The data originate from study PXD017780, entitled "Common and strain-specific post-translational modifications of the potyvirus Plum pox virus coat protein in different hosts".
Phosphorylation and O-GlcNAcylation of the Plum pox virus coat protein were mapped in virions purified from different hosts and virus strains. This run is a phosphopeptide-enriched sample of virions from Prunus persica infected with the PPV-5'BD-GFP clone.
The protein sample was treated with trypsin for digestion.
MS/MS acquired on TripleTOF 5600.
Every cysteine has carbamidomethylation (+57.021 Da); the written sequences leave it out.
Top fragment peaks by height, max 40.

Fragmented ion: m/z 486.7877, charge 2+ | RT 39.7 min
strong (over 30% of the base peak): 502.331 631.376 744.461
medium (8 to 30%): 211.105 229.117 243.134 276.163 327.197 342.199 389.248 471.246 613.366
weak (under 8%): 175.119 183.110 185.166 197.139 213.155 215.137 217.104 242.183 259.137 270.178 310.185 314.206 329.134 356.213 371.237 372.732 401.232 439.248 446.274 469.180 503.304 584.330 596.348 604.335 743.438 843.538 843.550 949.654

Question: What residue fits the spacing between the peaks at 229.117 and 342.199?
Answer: Gap of 113.082 observed, consistent with residue mass 113.084 for leucine or isoleucine (L/I).

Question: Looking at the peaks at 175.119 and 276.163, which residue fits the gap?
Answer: The gap amounts to 101.044; the matching residue is threonine (T) at residue mass 101.048.

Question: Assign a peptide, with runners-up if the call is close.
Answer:
1. [+42.0106]-SVIEILTR | almost certain

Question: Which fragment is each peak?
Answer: {"175.12": "y1", "211.11": "b2-18", "215.14": "LT internal", "229.12": "b2", "243.13": "IE internal", "259.14": "y2-17", "276.16": "y2", "314.21": "a3", "342.20": "b3", "371.24": "y3-18", "372.73": "y6(2+)", "389.25": "y3", "471.25": "b4", "502.33": "y4", "584.33": "b5", "613.37": "y5-18", "631.38": "y5", "744.46": "y6", "843.54": "y7"}